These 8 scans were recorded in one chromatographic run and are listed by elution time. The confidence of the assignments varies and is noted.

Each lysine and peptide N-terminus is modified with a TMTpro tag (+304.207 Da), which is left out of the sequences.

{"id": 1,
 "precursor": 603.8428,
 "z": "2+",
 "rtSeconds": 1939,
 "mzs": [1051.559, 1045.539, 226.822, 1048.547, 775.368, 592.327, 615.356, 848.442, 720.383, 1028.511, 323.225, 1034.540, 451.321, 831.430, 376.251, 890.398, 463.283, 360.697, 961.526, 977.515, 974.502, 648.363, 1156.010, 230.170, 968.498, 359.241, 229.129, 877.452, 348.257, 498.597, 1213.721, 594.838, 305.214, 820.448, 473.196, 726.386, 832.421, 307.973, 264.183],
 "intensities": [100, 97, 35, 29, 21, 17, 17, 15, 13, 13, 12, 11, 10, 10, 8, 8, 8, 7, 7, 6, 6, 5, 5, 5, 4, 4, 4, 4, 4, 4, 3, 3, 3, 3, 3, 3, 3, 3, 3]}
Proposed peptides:
1. ASQ(deam)QQLAR [0.99]
Chemical formula: C44[13C]7H88N14[15N]2O17 | Calculated monoisotopic mass: 1205.6689 Da
Fragment assignments:
* 229.129 = y(2)-17
* 305.214 = cleaved tag
* 348.257 = a(1)
* 359.241 = y(3)
* 376.251 = b(1)
* 463.283 = b(2)
* 473.196 = internal SQ(deam)QQ
* 592.327 = b(3)
* 594.838 = parent-18^2+
* 615.356 = y(5)
* 720.383 = b(4)
* 820.448 = a(5)
* 831.430 = y(7)
* 848.442 = b(5)
* 961.526 = b(6)

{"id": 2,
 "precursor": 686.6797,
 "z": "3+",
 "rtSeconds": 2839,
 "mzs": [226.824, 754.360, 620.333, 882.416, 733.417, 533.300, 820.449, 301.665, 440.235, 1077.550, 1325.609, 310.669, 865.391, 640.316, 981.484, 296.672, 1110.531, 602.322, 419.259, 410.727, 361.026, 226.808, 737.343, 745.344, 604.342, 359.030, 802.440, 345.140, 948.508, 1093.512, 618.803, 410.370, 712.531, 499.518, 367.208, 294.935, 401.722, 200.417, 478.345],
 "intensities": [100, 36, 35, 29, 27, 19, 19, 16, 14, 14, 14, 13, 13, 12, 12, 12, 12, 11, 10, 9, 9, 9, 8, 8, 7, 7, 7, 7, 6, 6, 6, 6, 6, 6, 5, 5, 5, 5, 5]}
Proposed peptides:
1. NNSLSQEVQNAQ(deam)HQR [0.95]
Chemical formula: C77[13C]7H137N27[15N]2O31 | Calculated monoisotopic mass: 2057.0211 Da
Fragment assignments:
* 345.140 = internal SQE
* 419.259 = b(1)
* 440.235 = y(3)
* 533.300 = b(2)
* 602.322 = b(3)-18
* 620.333 = b(3)
* 640.316 = y(5)
* 733.417 = b(4)
* 754.360 = y(6)
* 802.440 = b(5)-18
* 820.449 = b(5)
* 865.391 = y(7)-17
* 882.416 = y(7)
* 948.508 = b(6)
* 981.484 = y(8)
* 1077.550 = b(7)
* 1093.512 = y(9)-17
* 1110.531 = y(9)
* 1325.609 = y(11)

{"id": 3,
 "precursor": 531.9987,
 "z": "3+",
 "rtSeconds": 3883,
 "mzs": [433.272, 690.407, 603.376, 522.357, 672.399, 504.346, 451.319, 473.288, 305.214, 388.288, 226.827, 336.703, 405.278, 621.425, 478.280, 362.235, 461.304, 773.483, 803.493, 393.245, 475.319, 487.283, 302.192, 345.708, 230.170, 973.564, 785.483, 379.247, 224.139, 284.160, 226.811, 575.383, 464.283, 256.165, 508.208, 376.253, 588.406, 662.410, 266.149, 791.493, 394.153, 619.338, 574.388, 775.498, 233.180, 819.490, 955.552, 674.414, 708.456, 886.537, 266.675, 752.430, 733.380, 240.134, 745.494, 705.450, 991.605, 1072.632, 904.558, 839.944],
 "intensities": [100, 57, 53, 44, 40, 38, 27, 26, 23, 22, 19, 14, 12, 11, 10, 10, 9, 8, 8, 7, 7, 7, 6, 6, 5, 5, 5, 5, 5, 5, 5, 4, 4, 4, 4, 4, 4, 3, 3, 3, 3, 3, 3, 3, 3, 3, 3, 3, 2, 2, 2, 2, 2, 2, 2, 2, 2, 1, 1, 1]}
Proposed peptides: unknown

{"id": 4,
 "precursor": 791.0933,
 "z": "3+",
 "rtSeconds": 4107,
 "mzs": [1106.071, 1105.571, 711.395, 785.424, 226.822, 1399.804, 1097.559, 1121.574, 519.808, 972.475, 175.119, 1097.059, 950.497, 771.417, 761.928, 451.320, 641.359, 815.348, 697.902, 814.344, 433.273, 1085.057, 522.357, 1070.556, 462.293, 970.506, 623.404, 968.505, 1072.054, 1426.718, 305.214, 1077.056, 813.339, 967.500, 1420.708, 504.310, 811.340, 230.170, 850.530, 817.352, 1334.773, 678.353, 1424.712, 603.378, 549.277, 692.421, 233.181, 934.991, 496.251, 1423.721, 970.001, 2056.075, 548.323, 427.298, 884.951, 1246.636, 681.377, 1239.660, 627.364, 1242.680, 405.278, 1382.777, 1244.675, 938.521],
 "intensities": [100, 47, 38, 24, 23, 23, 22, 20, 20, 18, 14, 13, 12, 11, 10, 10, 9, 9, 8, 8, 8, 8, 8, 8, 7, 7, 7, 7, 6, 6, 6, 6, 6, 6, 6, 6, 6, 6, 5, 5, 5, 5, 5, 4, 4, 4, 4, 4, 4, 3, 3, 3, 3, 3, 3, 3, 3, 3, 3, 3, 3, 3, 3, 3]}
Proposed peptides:
1. QAVTMDKPFLNAYSR, carrying a sodium ion in place of a proton (+21.982 Da) at an undetermined site [0.90]
Fragment assignments:
* 175.119 = y(1)
* 305.214 = cleaved tag
* 405.278 = a(1)
* 433.273 = b(1)
* 496.251 = y(4)
* 504.310 = b(2)
* 603.378 = b(3)
* 785.424 = parent-17^3+
* 884.951 = y(12)^2+
* 938.521 = b(11)^2+
* 967.500 = y(8)
* 968.505 = y(8) isotope
* 970.001 = y(14)^2+
* 970.506 = y(14)^2+ isotope
* 972.475 = b(6)
* 1382.777 = y(9)-17
* 1399.804 = y(9)

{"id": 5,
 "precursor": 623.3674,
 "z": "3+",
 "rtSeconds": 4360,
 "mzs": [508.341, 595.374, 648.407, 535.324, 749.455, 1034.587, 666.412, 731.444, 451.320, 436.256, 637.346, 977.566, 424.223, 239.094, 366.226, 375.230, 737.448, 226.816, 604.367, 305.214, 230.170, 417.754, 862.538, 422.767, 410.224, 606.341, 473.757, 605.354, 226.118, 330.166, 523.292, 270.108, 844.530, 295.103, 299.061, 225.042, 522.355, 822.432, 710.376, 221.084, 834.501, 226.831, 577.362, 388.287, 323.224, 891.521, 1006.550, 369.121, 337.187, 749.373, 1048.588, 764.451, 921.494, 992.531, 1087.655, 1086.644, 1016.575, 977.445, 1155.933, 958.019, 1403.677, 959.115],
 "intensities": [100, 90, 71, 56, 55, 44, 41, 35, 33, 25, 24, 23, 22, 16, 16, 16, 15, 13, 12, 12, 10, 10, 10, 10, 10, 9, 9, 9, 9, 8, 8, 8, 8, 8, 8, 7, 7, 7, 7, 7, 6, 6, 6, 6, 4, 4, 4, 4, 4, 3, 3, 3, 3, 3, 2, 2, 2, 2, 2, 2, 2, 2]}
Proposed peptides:
1. MVITIDGPAASGK [0.99]
Chemical formula: C70[13C]14H144N16[15N]4O24S | Calculated monoisotopic mass: 1867.0734 Da
Fragment assignments:
* 226.118 = internal GPA
* 270.108 = internal DGP
* 305.214 = cleaved tag
* 330.166 = internal TID
* 417.754 = y(6)^2+
* 436.256 = b(1)
* 451.320 = y(1)
* 508.341 = y(2)
* 535.324 = b(2)
* 577.362 = y(3)-18
* 595.374 = y(3)
* 648.407 = b(3)
* 666.412 = y(4)
* 731.444 = b(4)-18
* 737.448 = y(5)
* 749.455 = b(4)
* 834.501 = y(6)
* 844.530 = b(5)-18
* 862.538 = b(5)
* 891.521 = y(7)
* 977.566 = b(6)
* 1006.550 = y(8)
* 1016.575 = b(7)-18
* 1034.587 = b(7)

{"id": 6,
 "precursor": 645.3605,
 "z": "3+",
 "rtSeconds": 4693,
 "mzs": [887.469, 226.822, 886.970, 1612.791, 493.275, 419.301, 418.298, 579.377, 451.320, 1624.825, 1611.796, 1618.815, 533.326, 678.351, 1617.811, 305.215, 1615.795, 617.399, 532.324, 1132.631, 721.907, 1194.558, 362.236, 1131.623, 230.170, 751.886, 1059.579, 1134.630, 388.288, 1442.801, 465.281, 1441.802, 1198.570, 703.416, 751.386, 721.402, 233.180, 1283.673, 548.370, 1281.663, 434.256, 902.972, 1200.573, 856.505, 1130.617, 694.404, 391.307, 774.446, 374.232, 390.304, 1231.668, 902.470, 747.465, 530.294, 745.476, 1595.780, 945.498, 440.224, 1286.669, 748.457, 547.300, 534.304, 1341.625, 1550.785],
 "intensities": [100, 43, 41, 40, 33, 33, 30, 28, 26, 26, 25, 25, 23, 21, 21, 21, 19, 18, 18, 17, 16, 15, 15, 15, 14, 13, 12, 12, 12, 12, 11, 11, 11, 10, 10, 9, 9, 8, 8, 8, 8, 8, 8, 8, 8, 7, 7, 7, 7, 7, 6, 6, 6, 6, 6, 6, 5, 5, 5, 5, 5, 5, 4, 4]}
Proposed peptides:
1. GMPIATPVFDGAK with a sodium ion in place of a proton (+21.982 Da); the site is not settled [0.90]
Fragment assignments:
* 305.215 = cleaved tag
* 362.236 = b(1)
* 451.320 = y(1)
* 465.281 = a(2)
* 493.275 = b(2)
* 530.294 = y(7)^2+
* 579.377 = y(3)
* 703.416 = b(4)
* 721.402 = y(11)^2+
* 721.907 = y(11)^2+ isotope
* 774.446 = b(5)
* 945.498 = y(6)-17
* 1059.579 = y(7)
* 1231.668 = y(9)
* 1441.802 = y(11)
* 1442.801 = y(11) isotope

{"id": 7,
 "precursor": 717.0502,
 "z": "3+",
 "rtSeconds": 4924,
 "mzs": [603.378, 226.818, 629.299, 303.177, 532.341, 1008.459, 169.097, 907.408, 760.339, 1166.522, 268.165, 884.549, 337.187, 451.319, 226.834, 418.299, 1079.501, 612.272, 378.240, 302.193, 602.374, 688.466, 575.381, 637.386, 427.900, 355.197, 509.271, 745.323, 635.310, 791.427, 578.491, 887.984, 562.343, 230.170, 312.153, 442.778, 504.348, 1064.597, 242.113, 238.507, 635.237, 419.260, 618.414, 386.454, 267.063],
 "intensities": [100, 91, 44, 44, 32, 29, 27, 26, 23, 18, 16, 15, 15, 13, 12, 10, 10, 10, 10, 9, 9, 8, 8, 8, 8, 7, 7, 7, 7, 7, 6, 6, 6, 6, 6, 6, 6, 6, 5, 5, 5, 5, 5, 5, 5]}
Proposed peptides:
1. NLAIPAVSATFMPNN(deam)QR [0.95]
Chemical formula: C88[13C]7H154N24[15N]2O28S | Calculated monoisotopic mass: 2148.1322 Da
Fragment assignments:
* 169.097 = internal PA
* 268.165 = internal PAV
* 303.177 = y(2)
* 355.197 = internal PAVS
* 419.260 = b(1)
* 504.348 = a(2)
* 532.341 = b(2)
* 575.381 = a(3)
* 603.378 = b(3)
* 612.272 = y(5)-17
* 629.299 = y(5)
* 760.339 = y(6)
* 884.549 = b(6)
* 907.408 = y(7)
* 1008.459 = y(8)
* 1079.501 = y(9)
* 1166.522 = y(10)

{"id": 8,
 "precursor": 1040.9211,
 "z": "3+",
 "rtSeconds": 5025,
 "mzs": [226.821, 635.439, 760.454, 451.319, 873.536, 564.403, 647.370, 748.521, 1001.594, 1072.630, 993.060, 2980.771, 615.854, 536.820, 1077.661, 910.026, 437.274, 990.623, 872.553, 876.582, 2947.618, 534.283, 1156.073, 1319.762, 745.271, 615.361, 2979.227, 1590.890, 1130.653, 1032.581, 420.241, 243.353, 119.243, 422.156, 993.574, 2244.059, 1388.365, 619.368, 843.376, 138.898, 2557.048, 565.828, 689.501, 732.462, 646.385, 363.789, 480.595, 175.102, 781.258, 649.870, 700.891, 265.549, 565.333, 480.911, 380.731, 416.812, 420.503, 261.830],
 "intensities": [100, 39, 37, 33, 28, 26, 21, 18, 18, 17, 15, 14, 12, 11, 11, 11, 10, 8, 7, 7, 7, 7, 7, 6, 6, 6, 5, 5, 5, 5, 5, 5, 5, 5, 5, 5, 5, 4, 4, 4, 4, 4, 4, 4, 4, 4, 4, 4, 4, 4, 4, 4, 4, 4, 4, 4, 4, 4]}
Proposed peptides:
1. N(deam)NILLQAGTSTLAQANQSNQLALK [0.95]
Chemical formula: C122[13C]14H232N34[15N]4O44 | Calculated monoisotopic mass: 3119.7436 Da
Fragment assignments:
* 420.241 = b(1)
* 451.319 = y(1)
* 534.283 = b(2)
* 564.403 = y(2)
* 619.368 = a(3)
* 635.439 = y(3)
* 647.370 = b(3)
* 748.521 = y(4)
* 760.454 = b(4)
* 873.536 = b(5)
* 876.582 = y(5)
* 990.623 = y(6)
* 1001.594 = b(6)
* 1072.630 = b(7)
* 1077.661 = y(7)
* 1319.762 = y(9)

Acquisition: Digest: trypsin. The data come from Orbitrap Fusion Lumos.